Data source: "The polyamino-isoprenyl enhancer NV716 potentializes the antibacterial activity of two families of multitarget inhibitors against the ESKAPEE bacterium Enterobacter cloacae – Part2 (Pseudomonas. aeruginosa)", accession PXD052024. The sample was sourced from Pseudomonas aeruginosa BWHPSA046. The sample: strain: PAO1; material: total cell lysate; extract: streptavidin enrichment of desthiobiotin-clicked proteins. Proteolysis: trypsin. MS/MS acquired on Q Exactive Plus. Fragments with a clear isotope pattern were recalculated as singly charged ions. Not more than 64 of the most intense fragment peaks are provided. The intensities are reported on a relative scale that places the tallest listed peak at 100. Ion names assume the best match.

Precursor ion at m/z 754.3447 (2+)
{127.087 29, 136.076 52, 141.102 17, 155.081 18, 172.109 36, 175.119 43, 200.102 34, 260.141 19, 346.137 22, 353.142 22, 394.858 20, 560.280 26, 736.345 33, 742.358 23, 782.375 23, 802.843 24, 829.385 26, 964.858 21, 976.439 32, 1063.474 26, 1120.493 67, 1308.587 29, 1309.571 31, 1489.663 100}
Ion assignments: 136.08 is imm(Y) | 172.11 is a2 | 175.12 is y1 | 200.10 is b2 | 742.36 is y5 | 829.39 is y6 | 976.44 is y7 | 1063.47 is y8 | 1120.49 is y9 | 1308.59 is y11
Ranked matches:
1. QASTGSFSQFEYR, high
Mods: none
Formula: C66H94N18O23
Precursor mass error: +0.6 ppm
Matched intensity: 48%
Bond coverage: 7 of 12
Source protein: Cyclic-di-GMP receptor FimW (fimW, Q9HUK7)
Protein positions: 561-573
Taxon: Pseudomonas aeruginosa